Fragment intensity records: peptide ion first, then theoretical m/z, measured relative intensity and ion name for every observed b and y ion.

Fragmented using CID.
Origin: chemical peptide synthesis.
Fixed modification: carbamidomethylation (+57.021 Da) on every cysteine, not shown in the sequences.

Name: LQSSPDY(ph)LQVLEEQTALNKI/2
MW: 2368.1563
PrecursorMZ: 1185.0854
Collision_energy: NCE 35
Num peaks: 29
374.24 10 y3
487.32 14 y4
558.36 9 y5
628.29 2 b6
659.41 16 y6
787.47 8 y7
871.32 6 b7
916.51 37 y8
928.96 2 y15^2+
977.48 70 y16^2+
984.41 10 b8
1021.00 50 y17^2+
1045.55 60 y9
1064.51 38 y18^2+
1119.54 13 b19^2+
1128.54 7 y19^2+
1158.64 100 y10
1211.53 23 b10
1257.70 32 y11
1324.62 16 b11
1385.76 21 y12
1453.66 11 b12
1498.85 15 y13
1582.70 3 b13
1741.88 9 y14
1811.81 5 b15
1882.85 7 b16
1953.96 18 y16
1995.93 7 b17

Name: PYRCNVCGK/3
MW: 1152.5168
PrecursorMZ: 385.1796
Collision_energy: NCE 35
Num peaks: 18
147.11 3 y1
204.13 3 y2
209.12 2 b3^2+
261.12 1 b2
289.13 3 b4^2+
346.15 9 b5^2+
364.16 20 y3
369.16 17 y6^2+
395.69 3 b6^2+
417.22 2 b3
447.21 25 y7^2+
463.23 10 y4
475.70 6 b7^2+
504.21 6 b8^2+
528.74 100 y8^2+
577.28 2 y5
691.30 3 b5
790.37 1 b6

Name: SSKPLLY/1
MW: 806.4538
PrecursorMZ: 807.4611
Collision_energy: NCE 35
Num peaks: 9
295.17 10 y2
303.17 2 b3
400.22 1 b4
408.25 2 y3
505.30 95 y4
513.30 8 b5
626.39 100 b6
633.40 19 y5
720.43 2 y6

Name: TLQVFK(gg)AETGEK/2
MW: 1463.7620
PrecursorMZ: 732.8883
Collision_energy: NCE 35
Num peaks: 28
215.14 2 b2
276.16 2 y2
333.18 11 y3
343.20 22 b3
416.24 2 b6^2+
434.22 29 y4
438.72 4 y7^2+
442.27 17 b4
512.26 11 y8^2+
516.28 1 b8^2+
561.79 5 y9^2+
563.27 25 y5
589.33 12 b5
595.31 1 b10^2+
625.82 51 y10^2+
634.30 65 y6
659.84 2 b11^2+
682.36 7 y11^2+
831.47 26 b6
876.44 54 y7
902.51 12 b7
1023.51 100 y8
1031.55 15 b8
1122.58 62 y9
1132.60 8 b9
1189.62 2 b10
1250.64 18 y10
1318.66 11 b11

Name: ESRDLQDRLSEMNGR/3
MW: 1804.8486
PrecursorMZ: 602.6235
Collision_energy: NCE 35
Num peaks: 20
175.12 3 y1
232.14 32 y2
346.18 5 y3
347.15 5 y6^2+
373.18 8 b3
477.22 24 y4
481.75 66 y8^2+
488.21 39 b4
500.74 21 b8^2+
539.26 11 y9^2+
557.29 11 b9^2+
659.83 100 y11^2+
665.32 37 b11^2+
693.30 18 y6
717.34 29 y12^2+
729.35 8 b6
730.84 11 b12^2+
806.38 18 y7
816.38 13 b14^2+
844.38 34 b7

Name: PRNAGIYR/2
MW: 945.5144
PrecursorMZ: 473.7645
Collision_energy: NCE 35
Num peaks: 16
175.12 100 y1
254.16 32 b2
305.18 2 b6^2+
338.18 11 y2
347.19 2 y6^2+
368.20 11 b3
386.71 6 b7^2+
425.24 17 y7^2+
439.24 30 b4
451.27 36 y3
496.26 11 b5
508.29 15 y4
579.32 23 y5
609.35 49 b6
693.37 60 y6
772.41 51 b7

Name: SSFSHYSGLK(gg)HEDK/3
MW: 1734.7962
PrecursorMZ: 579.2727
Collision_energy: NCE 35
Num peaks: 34
175.07 6 b2
262.14 16 y2
264.62 2 y4^2+
322.14 1 b3
355.15 2 b6^2+
385.69 12 y5^2+
391.18 7 y3
398.67 1 b7^2+
409.17 1 b4
442.24 5 y6^2+
470.75 8 y7^2+
483.72 2 b9^2+
514.26 13 y8^2+
528.24 26 y4
546.23 8 b5
595.79 26 y9^2+
604.79 7 b10^2+
664.32 49 y10^2+
673.32 22 b11^2+
707.84 100 y11^2+
709.29 22 b6
737.84 27 b12^2+
770.38 13 y5
781.37 78 y12^2+
795.35 52 b13^2+
796.33 15 b7
824.89 6 y13^2+
853.35 2 b8
883.46 2 y6
940.48 5 y7
966.43 8 b9
1027.52 5 y8
1190.58 2 y9
1208.57 1 b10

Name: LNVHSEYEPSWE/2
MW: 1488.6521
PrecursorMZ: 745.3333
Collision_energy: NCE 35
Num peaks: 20
334.14 8 y2
421.17 2 y3
464.26 3 b4
518.22 75 y4
535.25 1 b9^2+
551.29 1 b5
631.77 3 y10^2+
647.27 8 y5
671.81 71 b11^2+
680.34 12 b6
688.79 4 y11^2+
810.33 3 y6
843.40 12 b7
939.37 2 y7
972.44 100 b8
1026.41 3 y8
1069.49 2 b9
1156.53 13 b10
1262.53 1 y10
1342.61 3 b11

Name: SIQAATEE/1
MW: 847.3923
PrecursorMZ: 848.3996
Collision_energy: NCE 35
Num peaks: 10
277.10 2 y2
329.18 4 b3
400.22 6 b4
449.19 12 y4
471.26 81 b5
520.22 23 y5
572.30 52 b6
648.28 44 y6
701.35 100 b7
761.37 4 y7

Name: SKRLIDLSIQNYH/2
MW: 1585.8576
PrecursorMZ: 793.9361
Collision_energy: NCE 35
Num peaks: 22
319.14 9 y2
372.24 3 b3
433.18 15 y3
495.24 5 y8^2+
561.24 8 y4
577.85 4 b10^2+
598.40 5 b5
634.87 8 b11^2+
674.33 10 y5
686.37 17 y11^2+
713.43 100 b6
716.40 47 b12^2+
750.42 26 y12^2+
761.36 36 y6
826.51 13 b7
874.44 69 y7
989.47 9 y8
1026.63 32 b9
1154.69 28 b10
1215.64 3 y10
1268.73 12 b11
1431.80 43 b12

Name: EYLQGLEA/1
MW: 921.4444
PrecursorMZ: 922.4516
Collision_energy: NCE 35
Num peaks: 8
293.11 2 b2
406.20 3 b3
517.26 24 y5
534.26 9 b4
591.28 7 b5
630.35 19 y6
704.36 66 b6
833.40 100 b7

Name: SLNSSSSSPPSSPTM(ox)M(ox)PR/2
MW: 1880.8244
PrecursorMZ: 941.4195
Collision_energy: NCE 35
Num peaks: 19
419.21 1 y3
566.76 5 y10^2+
610.28 2 y11^2+
697.31 8 y13^2+
750.33 9 b8
764.34 21 y6
784.34 2 y15^2+
841.36 4 y16^2+
851.38 9 y7
1031.46 3 b11
1035.46 5 y9
1118.50 7 b12
1132.51 100 y10
1219.54 12 y11
1306.58 5 y12
1393.61 4 y13
1463.63 1 b15
1480.64 1 y14
1610.67 1 b16

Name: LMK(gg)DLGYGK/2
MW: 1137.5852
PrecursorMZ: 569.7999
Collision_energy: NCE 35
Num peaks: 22
204.13 13 y2
245.13 14 b2
269.16 1 y5^2+
326.67 1 y6^2+
358.19 8 b5^2+
367.20 17 y3
386.70 2 b6^2+
424.22 31 y4
447.74 75 y7^2+
468.24 3 b7^2+
487.27 40 b3
496.75 5 b8^2+
513.26 100 y8^2+
537.30 53 y5
602.30 21 b4
652.33 55 y6
715.38 21 b5
772.40 9 b6
894.47 97 y7
935.47 22 b7
992.49 10 b8
1025.51 8 y8

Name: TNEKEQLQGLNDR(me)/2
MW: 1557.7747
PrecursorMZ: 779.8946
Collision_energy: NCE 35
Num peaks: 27
304.16 4 y2
345.14 11 b3
418.20 20 y3
473.24 7 b4
514.75 1 b9^2+
531.29 12 y4
571.30 3 b10^2+
588.31 100 y5
602.28 36 b5
607.83 58 y10^2+
628.32 2 b11^2+
672.35 35 y11^2+
685.83 2 b12^2+
716.37 68 y6
729.37 8 y12^2+
730.34 21 b6
829.45 65 y7
843.42 29 b7
957.51 69 y8
971.48 27 b8
1028.50 4 b9
1086.55 100 y9
1141.58 12 b10
1214.65 11 y10
1255.63 3 b11
1343.69 3 y11
1370.65 25 b12